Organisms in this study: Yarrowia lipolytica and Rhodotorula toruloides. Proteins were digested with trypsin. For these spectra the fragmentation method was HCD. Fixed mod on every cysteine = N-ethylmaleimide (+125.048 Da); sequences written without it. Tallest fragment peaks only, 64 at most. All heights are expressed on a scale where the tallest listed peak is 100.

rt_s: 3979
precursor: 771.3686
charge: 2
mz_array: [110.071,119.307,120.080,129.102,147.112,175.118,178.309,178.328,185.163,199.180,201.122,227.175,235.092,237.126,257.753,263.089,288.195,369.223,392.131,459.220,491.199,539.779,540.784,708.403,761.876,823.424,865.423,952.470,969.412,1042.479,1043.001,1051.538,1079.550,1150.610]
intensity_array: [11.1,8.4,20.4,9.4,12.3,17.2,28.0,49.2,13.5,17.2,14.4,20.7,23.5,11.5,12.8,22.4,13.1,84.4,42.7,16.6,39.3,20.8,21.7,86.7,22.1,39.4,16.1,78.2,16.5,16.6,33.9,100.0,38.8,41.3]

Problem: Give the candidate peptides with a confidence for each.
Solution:
  MMEVVEDPLEPPR	confident, 99%

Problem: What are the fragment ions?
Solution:
- y1, 175.118
- a2, 235.092
- b2, 263.089
- y3, 369.223
- b3, 392.131
- b4, 491.199
- y6, 708.403
- y7, 823.424
- y8, 952.470
- y9, 1051.538
- y10, 1150.610

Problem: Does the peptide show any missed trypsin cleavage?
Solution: Zero missed sites.

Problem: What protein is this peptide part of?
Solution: Pre-mRNA-processing protein 45 (Rt10032_c10g4081, A0A511KKT8, Rhodotorula toruloides), residues 203 to 215 (not unique: other genes encoding it, 2).

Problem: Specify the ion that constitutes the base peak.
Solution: Assignment for m/z 1051.538: y9, i.e. the last 9 residues (VEDPLEPPR), charge 1+.

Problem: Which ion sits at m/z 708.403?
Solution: The ion at m/z 708.403 is y6, corresponding to the last 6 residues (PLEPPR), charge 1+.